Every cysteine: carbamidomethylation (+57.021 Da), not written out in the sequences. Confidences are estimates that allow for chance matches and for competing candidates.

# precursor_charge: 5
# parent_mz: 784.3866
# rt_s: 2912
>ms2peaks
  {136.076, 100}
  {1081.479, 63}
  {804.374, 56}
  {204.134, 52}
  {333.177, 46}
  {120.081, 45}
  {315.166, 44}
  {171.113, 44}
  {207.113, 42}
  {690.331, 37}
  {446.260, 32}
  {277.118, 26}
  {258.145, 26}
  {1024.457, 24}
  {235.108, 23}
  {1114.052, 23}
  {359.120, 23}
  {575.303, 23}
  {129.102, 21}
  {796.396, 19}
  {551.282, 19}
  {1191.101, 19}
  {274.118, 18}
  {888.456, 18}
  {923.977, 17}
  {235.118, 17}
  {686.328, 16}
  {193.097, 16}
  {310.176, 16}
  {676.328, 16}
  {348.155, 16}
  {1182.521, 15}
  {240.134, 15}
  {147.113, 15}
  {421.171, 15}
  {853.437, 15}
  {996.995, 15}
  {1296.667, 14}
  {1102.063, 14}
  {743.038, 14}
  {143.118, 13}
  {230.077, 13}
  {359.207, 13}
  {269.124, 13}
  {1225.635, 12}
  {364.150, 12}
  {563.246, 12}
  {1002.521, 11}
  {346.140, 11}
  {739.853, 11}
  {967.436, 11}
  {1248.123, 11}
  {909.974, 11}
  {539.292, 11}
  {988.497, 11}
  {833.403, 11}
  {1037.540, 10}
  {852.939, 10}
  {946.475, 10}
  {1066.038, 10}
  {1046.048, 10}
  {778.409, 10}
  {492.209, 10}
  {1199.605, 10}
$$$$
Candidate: ERPGVM[Oxidation]FADM[Oxidation]ELIGIPHTIVLGDRNLDNDDIEYK [possible, 60%]; else none of these [possible, 40%]
Neutral mass: 3916.897 Da
Ion assignments: {"120.081": "imm. F", "129.102": "y1-18", "136.076": "imm. Y", "147.113": "y1", "269.124": "b2-17", "310.176": "y2", "539.292": "b5", "676.328": "b18^3+", "686.328": "b6", "743.038": "y19^3+", "833.403": "b7", "946.475": "y16^2+", "996.995": "y17^2+", "1114.052": "y19^2+"}

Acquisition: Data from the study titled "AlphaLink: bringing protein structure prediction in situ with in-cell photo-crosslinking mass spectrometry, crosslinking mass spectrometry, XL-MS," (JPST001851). The sample is from Escherichia coli. Photo-leucine labelled E. coli UV-crosslinked in cells; membrane enrichment, SDS-PAGE in-gel trypsin digestion, SCX then SEC fractionation; C18 nanoLC on Orbitrap Fusion Lumos, DDA, decision-tree HCD, Orbitrap MS2. Recorded for this sample: run type: fraction series; strain: K12; material: cells; treatment: photo-leucine labelling and in-cell UV crosslinking; dose: 0.75 mM photo-leucine; time: 22 h growth; medium: M9 minimal medium with 0.2% glucose; extract: membrane fraction, crosslinked peptides enriched by SCX and SEC; fraction: SCX20_SEC6. The digest was prepared with trypsin. Spectra were acquired on Orbitrap Fusion Lumos.